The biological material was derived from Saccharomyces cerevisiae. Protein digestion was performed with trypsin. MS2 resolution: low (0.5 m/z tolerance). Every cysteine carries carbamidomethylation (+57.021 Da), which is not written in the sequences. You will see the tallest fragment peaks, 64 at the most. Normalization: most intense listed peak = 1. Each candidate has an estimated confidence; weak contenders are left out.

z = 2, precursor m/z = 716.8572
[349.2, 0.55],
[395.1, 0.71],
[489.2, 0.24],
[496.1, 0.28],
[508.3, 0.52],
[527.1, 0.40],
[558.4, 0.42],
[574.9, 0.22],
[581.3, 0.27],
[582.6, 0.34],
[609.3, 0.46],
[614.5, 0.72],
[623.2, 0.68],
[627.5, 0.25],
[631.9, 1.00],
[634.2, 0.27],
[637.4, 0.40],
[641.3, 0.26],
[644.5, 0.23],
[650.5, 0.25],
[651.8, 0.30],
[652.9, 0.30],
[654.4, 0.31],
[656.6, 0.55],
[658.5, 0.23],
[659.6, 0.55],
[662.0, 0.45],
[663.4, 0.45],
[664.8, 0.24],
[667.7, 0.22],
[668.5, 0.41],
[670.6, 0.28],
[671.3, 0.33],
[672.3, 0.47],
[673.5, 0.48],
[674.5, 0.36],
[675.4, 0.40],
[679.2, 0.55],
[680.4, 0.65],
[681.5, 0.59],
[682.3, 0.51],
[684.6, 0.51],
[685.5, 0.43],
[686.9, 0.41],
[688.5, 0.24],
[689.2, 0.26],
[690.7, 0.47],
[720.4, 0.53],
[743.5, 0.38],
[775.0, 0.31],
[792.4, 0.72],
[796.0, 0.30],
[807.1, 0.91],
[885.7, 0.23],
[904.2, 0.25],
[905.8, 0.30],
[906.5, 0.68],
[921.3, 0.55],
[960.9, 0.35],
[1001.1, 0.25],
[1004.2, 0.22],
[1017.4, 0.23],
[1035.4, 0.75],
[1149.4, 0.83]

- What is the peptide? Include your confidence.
  VALNNNSPDIM[Oxidation]TK
Assignment confidence: firm

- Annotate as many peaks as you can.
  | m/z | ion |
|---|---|
| 395.1 | y3 |
| 508.3 | y4 |
| 623.2 | y5 |
| 720.4 | y6 |
| 807.1 | y7 |
| 921.3 | y8 |
| 1035.4 | y9 |
| 1149.4 | y10 |
| 631.9 | y11++ |
| 667.7 | y12++ |
| 1017.4 | y9-H2O |
| 658.5 | y12-H2O++ |

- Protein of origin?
  Serine/threonine-protein kinase KIN2 (KIN2, P13186), residues 543 to 555.

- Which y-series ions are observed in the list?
  y3, y4, y5, y6, y7, y8, y9, y10, y11 and y12.

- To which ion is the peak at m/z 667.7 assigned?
  The peak at m/z 667.7 is assigned to y12++, which represents the last 12 residues (ALNNNSPDIMTK), charge 2+.